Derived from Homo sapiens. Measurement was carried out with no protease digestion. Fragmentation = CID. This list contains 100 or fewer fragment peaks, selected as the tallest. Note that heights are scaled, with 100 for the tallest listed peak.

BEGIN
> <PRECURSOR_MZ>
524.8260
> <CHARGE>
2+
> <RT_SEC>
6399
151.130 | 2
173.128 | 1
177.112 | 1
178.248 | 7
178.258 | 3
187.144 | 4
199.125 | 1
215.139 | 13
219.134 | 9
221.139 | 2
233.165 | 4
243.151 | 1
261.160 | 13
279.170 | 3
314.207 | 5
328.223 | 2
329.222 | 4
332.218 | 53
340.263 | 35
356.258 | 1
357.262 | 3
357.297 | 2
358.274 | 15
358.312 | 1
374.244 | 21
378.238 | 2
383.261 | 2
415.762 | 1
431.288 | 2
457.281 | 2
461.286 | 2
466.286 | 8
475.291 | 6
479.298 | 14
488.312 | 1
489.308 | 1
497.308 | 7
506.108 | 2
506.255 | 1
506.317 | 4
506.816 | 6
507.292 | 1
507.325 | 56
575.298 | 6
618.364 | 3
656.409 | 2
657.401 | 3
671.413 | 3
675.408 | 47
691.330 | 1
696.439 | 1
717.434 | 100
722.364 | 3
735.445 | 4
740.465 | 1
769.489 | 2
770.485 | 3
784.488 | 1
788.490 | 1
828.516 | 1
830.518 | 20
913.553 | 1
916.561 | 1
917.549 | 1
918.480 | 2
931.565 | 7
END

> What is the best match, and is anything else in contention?
FLIPFVITV
Posterior probability: 0.99
Other contenders: nothing close

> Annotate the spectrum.
ion	m/z
y2	219.13
y3	332.22
y4	431.29
y6	675.41
y7	788.49
b2	261.16
b3	374.24
b5	618.36
b6	717.43
b7	830.52
b8	931.57
y3-H2O	314.21
y6-H2O	657.40
y7-H2O	770.49
b2-H2O	243.15
b8-H2O	913.55
a2	233.17
internal-IT-CO	187.14
internal-IT	215.14
internal-IPFV	457.28

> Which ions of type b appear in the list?
b2, b3, b5, b6, b7 and b8.